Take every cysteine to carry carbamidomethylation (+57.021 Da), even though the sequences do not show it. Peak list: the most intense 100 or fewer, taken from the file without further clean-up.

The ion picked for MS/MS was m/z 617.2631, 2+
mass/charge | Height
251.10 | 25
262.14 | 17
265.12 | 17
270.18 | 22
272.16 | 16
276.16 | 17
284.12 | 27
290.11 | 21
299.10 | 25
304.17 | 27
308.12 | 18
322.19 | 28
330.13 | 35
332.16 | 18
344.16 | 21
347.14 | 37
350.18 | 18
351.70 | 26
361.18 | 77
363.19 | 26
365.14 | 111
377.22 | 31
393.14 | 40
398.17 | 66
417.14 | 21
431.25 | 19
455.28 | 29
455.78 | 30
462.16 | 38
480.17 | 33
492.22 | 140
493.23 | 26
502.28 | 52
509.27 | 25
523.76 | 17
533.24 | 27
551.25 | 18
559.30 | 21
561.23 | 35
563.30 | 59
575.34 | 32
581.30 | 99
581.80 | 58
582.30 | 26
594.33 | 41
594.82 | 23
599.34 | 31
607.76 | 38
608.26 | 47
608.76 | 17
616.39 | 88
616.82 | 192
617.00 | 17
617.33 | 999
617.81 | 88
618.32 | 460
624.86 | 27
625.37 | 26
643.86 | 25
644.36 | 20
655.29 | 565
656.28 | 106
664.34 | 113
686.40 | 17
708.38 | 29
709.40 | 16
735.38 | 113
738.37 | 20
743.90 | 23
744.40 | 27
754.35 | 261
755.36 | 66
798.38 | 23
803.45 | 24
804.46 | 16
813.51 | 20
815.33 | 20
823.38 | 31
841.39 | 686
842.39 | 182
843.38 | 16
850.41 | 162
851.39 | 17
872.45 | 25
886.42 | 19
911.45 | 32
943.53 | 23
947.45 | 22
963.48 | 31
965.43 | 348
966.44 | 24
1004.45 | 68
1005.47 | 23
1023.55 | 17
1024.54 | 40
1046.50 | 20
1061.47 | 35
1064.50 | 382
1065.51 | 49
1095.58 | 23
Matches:
1. DGGYSVYMEGR | 99%
Molecular formula: C52H76N14O19S
Calculated monoisotopic mass: 1232.5132 Da
Precursor error: -1.2 ppm
Backbone bonds with an ion: 7 of 10
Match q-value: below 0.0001
Species: Myxococcus xanthus
Stretches of unproven order: D1-G2, E9-R11
Annotated peaks: 361.18 (y3), 492.22 (y4), 655.29 (y5), 754.35 (y6), 841.39 (y7), 1004.45 (y8), 1061.47 (y9), 393.14 (b4), 480.17 (b5), 344.16 (y3-NH3), 823.38 (y7-H2O), 462.16 (b5-H2O), 561.23 (b6-H2O), 365.14 (a4), 608.26 (precursor-H2O^2), 290.11 (int GYS-H2O), 308.12 (int GYS), 493.23 (y4 M+1), 608.76 (precursor-H2O^2 M+1), 755.36 (y6 M+1), 842.39 (y7 M+1)
Probable co-eluting peptide: AVVDDATWTTR/2 at m/z 617.81, with 270.18 (b3), 377.22 (y3), 563.30 (y4), 664.34 (y5), 735.38 (y6), 850.41 (y7), 965.43 (y8), 1064.50 (y9)

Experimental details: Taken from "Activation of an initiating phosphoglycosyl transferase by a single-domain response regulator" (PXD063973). The sample originates from Myxococcus xanthus DK 1622. Conditions of this sample: strain: DK1622 background; material: cells. The digesting enzyme was trypsin. Recorded with HCD fragmentation (instrument: Orbitrap Exploris 480).